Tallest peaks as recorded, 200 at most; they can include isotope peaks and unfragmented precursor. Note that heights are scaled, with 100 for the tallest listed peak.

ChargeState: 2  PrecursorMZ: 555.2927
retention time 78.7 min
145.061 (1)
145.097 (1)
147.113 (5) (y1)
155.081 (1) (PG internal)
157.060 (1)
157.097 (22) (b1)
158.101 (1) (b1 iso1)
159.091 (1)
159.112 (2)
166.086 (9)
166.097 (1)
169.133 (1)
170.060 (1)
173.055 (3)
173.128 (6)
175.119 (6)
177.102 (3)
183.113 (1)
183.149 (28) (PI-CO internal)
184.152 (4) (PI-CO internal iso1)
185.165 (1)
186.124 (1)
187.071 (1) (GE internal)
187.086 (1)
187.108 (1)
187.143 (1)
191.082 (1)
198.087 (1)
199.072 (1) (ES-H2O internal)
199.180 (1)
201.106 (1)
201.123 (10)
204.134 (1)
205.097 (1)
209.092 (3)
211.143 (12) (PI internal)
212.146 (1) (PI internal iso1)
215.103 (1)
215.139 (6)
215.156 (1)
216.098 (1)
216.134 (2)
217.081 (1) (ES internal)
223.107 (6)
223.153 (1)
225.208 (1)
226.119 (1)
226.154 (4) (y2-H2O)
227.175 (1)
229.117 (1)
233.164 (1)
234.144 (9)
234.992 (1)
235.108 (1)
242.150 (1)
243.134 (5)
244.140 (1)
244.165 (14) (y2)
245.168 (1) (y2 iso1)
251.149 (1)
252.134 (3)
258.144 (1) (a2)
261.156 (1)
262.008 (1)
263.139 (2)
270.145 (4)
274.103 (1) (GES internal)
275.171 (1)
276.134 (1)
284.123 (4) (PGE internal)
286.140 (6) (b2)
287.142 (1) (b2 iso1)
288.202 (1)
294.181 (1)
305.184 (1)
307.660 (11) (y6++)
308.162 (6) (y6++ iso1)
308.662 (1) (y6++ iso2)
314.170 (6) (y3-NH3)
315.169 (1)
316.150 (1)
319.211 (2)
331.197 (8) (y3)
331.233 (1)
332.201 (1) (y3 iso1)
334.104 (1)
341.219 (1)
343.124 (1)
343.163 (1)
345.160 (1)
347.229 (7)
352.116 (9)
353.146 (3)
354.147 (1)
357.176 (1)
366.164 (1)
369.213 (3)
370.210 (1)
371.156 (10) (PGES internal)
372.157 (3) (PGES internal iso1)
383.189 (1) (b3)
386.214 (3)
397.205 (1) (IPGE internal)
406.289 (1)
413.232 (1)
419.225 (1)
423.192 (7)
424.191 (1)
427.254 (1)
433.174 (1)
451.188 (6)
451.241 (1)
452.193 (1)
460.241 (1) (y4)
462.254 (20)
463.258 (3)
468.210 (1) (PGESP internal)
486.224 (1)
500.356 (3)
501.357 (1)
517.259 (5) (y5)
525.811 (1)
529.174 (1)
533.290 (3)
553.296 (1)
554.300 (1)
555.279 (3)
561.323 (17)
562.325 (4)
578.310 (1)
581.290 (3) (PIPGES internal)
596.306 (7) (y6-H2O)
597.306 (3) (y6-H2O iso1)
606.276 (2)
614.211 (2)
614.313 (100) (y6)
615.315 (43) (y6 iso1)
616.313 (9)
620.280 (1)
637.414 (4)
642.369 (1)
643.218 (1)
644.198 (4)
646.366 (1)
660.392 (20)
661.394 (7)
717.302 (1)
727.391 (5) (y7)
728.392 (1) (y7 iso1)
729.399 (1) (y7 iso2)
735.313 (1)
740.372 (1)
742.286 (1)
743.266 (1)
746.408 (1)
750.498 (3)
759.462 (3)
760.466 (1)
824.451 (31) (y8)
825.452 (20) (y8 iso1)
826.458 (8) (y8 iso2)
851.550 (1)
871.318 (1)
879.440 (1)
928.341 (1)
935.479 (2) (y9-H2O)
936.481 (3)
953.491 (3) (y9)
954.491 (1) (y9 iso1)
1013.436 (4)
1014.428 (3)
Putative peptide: (carb)-IEPIPGESPK, 0.90
Calculated mass: 1108.5764 Da
Explained intensity: 56%
Bond coverage: 9 of 9
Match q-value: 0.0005
Residues whose order the peaks leave open: none

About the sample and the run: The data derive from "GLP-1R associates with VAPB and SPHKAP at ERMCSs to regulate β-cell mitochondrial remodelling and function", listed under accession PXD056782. This one is from Rattus norvegicus. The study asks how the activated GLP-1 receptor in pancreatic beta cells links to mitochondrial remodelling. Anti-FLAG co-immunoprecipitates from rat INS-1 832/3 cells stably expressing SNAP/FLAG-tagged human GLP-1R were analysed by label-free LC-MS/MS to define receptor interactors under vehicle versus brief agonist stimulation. Sample details: material: beta cell line (insulinoma cells); extract: anti-FLAG co-immunoprecipitate, on-bead tryptic digest. Protease used: trypsin. Spectra were recorded on Q Exactive using HCD fragmentation.